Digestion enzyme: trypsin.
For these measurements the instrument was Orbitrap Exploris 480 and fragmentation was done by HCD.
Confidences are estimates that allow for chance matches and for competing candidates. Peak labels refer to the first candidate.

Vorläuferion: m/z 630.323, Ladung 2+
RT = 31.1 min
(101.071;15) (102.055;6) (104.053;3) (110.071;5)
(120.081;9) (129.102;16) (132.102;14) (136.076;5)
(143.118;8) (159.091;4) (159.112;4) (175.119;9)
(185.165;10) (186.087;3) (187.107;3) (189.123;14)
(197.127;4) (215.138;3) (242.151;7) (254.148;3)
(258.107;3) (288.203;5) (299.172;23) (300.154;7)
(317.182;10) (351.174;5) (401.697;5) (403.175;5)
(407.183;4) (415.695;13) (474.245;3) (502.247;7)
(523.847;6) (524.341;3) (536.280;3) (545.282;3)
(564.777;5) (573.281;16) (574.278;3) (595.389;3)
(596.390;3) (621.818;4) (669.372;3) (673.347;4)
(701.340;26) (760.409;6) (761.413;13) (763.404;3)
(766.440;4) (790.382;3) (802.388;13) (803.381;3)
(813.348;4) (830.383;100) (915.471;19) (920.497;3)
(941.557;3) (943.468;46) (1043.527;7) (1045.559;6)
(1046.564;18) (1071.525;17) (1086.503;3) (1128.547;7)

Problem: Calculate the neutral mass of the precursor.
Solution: The m/z less the proton mass (1.00728), all multiplied by 2, is 1258.631 Da.

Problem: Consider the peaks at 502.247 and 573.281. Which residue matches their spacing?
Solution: Gap 71.034: alanine (A), residue mass 71.037.

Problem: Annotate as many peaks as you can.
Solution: 830.383 is b7 | 943.468 is b8 | 701.340 is b6 | 299.172 is y3-H2O | 915.471 is a8 | 1071.525 is b9 | 573.281 is b5 | 101.071 is Q immonium | 132.102 is y1 | 189.123 is y2 | 802.388 is a7 | 415.695 is b7^2 | 317.182 is y3 | 1043.527 is a9 | 502.247 is b4 | 1128.547 is b10 | 300.154 is y3-NH3 | 242.151 is IQ internal | 102.055 is E immonium | 564.777 is b10^2 | 351.174 is b6^2 | 403.175 is b3 | 407.183 is b7-NH3^2 | 673.347 is a6 | 186.087 is QG internal | 258.107 is QE internal | 104.053 is M immonium

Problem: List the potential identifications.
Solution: MRDVAQEIQGL 99%

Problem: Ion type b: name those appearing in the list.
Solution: b3, b4, b5, b6, b7, b8, b9 and b10.